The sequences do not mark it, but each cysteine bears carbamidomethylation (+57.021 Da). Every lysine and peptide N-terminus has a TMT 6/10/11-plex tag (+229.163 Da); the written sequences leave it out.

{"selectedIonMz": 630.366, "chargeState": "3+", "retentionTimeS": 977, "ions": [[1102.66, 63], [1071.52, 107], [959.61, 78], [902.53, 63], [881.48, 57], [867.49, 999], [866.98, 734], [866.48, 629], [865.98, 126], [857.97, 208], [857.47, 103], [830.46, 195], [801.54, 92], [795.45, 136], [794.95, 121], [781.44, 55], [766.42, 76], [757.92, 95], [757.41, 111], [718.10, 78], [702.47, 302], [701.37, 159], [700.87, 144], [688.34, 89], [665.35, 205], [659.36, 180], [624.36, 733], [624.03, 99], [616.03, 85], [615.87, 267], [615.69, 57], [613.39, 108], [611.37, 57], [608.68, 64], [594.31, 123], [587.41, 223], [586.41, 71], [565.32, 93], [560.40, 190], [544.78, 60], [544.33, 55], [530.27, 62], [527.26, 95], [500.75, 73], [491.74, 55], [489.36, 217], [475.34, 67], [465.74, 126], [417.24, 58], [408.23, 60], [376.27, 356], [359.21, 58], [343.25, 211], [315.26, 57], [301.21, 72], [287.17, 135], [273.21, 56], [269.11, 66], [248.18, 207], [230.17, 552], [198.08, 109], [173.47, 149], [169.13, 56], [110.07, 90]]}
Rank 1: AAATDRDSAVAAALK
Reliability: 99%
Close rivals: none close
Mods: only the fixed ones | Molecular formula: C75[13C]8H143N21[15N]2O26 | Calculated monoisotopic mass: 1888.0784 Da | Bonds covered: 10 of 14 | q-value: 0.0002 | Organism: Chaetomium thermophilum | Observed mass: 1888.076 Da | Order not fixed by the main ion series: A2-T4, S8-A9
Fragment annotation:
ion	m/z
whole tag	230.17
a1	273.21
b1	301.21
y1	376.27
b6²⁺	408.23
b7²⁺	465.74
y2	489.36
b8-NH3²⁺	500.75
b4	544.33
b9²⁺	544.78
y3	560.40
b10²⁺	594.31
y10²⁺	615.87
p-H2O³⁺	624.36
b5	659.36
b12²⁺	665.35
b13²⁺	700.87
b13²⁺+i	701.37
y5	702.47
b14²⁺	757.41
y14²⁺	794.95
y14²⁺+i	795.45
y6	801.54
y8	959.61
b9-NH3	1071.52

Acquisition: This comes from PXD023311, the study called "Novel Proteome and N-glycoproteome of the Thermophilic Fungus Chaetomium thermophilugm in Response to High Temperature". The sample under study is from Thermochaetoides thermophila. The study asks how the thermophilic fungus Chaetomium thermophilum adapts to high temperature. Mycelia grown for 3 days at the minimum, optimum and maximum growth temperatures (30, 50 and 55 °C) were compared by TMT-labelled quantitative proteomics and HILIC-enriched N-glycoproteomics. Recorded for this sample: strain: CGMCC 3.17990; material: mycelium; medium: CCM medium; time: 3 days growth; temperature: 30, 50 and 55 °C mixed in one TMT set; fraction: 3. Proteins were digested with trypsin. The peptide ions were fragmented by HCD; the mass spectrometer was Q Exactive Plus.